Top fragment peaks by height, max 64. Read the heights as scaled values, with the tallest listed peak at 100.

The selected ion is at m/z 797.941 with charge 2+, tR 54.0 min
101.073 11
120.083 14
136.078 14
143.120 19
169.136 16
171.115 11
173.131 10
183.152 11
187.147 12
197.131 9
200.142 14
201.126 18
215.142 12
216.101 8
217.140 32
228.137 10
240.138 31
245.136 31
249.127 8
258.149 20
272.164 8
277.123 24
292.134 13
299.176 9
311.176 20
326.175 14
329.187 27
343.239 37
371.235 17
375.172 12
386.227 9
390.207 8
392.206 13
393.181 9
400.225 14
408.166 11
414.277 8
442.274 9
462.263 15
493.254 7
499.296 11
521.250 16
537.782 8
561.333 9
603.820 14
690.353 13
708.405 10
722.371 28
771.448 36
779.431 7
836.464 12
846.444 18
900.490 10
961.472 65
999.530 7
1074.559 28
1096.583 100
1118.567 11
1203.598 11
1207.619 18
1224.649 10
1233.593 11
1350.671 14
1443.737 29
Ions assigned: y4 = 462.263 | y5 = 561.333 | y6 = 708.405 | y8 = 836.464 | y9 = 999.530 | y10 = 1096.583 | y11 = 1224.649 | b2 = 201.126 | b3 = 258.149 | b4 = 371.235 | b5 = 499.296 | y11-NH3 = 1207.619 | y11-H2O++ = 603.820 | b3-H2O = 240.138 | a2 = 173.131 | a4 = 343.239 | int. TGI = 272.164 | int. YGA = 292.134 | int. GIQ = 299.176 | int. TGIQ = 400.225 | imm. Q = 101.073 | imm. F = 120.083 | imm. Y = 136.078
Candidate sequences:
- VTGIQPYGAFVSLDK (99%)
Modified residues: none
Chemical formula: C74H115N17O22
Calculated mass: 1593.8403 Da
Matched intensity: 39%
Cleavages seen: 9 of 14
Neutral mass: 1593.867 Da
Order not shown by the fragments: V1-T2, G8-A9, S12-K15

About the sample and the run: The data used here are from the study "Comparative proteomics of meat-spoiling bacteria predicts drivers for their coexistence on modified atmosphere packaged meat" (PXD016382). Experimental condition: material: bacterial cells; medium: meat simulation medium; time: exponential growth phase. enzyme=trypsin. Acquisition details: instrument Q Exactive HF-X, fragmentation HCD.